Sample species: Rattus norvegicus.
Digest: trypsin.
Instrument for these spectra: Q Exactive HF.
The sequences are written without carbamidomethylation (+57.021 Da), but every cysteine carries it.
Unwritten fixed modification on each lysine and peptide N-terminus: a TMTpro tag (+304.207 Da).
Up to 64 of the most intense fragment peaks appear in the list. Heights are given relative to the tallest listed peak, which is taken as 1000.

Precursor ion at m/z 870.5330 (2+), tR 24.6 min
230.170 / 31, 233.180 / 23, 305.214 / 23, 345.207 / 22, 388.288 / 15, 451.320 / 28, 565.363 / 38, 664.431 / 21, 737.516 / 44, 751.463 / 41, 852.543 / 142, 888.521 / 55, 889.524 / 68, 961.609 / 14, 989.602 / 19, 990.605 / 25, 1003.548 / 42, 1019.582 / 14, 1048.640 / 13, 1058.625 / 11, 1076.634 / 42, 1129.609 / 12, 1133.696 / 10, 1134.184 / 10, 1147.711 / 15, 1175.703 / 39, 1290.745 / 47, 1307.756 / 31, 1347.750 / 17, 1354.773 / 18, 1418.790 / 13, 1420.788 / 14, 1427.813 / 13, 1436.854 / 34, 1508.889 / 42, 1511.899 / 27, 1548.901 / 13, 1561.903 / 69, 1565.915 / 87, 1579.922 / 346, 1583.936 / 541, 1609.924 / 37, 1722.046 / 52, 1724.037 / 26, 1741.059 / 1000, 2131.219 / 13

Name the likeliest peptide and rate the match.
KDHSVNK (0.99)

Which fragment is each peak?
451.32 → y1
565.36 → y2
664.43 → y3
751.46 → y4
888.52 → y5
1003.55 → y6
737.52 → b1
852.54 → b2
989.60 → b3
1076.63 → b4
1175.70 → b5
1058.63 → b4-H2O
961.61 → a3
1048.64 → a4
1147.71 → a5
305.21 → tag ion

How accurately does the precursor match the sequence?
Since the calculated m/z is 870.5329, the error works out to +0.2 ppm.

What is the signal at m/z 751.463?
Peak at m/z 751.463, assigned y4: the last 4 residues (SVNK), charge 1+.

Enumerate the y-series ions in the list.
y1, y2, y3, y4, y5 and y6.

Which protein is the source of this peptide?
Lymphocyte antigen 6H (Ly6h, F1LNW6), residues 246 to 252.